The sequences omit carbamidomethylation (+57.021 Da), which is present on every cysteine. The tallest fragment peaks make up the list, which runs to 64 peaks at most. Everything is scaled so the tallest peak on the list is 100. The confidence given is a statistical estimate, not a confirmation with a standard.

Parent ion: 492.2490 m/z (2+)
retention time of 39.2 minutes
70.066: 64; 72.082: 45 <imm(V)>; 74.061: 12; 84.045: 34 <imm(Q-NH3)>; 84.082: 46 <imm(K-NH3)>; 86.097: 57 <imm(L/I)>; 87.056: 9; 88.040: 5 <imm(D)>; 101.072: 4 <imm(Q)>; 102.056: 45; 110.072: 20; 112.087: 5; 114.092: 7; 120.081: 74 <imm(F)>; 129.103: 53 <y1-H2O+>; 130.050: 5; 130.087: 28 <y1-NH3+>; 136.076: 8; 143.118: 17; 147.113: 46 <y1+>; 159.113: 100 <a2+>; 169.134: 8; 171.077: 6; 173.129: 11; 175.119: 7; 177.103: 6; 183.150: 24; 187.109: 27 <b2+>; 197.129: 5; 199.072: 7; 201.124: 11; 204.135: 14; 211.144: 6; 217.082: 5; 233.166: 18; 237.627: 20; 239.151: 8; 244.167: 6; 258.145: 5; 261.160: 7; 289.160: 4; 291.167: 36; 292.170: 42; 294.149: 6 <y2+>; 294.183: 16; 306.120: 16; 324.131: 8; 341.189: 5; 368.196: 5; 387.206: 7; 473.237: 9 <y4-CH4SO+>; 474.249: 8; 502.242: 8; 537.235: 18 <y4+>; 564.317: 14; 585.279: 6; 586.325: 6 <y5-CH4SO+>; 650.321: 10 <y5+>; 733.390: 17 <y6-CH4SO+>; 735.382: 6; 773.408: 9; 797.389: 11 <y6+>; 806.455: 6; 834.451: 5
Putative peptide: SVFLDQM(ox)K
Confidence in the match: 99%
Formula: C43H70N10O14S; Error: +4.1 ppm; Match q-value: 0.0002; Protein's organism: Homo sapiens; Precursor neutral mass: 982.483 Da

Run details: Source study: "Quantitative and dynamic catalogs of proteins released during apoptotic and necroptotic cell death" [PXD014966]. The sample was prepared from Homo sapiens. The digesting enzyme was trypsin. Precursor fragmentation: HCD.